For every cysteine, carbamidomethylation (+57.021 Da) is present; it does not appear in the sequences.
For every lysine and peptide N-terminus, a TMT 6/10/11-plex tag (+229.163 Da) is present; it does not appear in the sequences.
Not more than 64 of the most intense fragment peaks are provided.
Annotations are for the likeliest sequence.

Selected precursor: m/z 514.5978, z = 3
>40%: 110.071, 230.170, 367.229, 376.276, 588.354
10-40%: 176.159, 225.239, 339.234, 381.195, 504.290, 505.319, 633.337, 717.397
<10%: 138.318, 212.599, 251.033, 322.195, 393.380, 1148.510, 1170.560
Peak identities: 376.276 y1, 505.319 y2, 367.229 b1, 504.290 b2, 633.337 b3, 381.195 b4^2, 588.354 y3-CH4SO, 717.397 y4-CH4SO, 1148.510 b7-H2O, 339.234 a1, 110.071 immonium H, 230.170 tag ion
Call: HHEQEM(ox)EK
Confidence: 0.99
Runners-up: -
Modifications: oxidation on M6
Chemical formula: C59[13C]8H106N16[15N]2O21S
Calculated monoisotopic mass: 1540.7710 Da
Intensity explained: 85%
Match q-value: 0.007
Measured neutral mass: 1540.772 Da

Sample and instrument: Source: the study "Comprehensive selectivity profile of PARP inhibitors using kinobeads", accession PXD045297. Species: Homo sapiens. Sample conditions: material: lysate mix of HEK293, K-562, HepG2 cells and placenta; method: kinobeads pull-down, TMT labelled. Digestion protease: trypsin.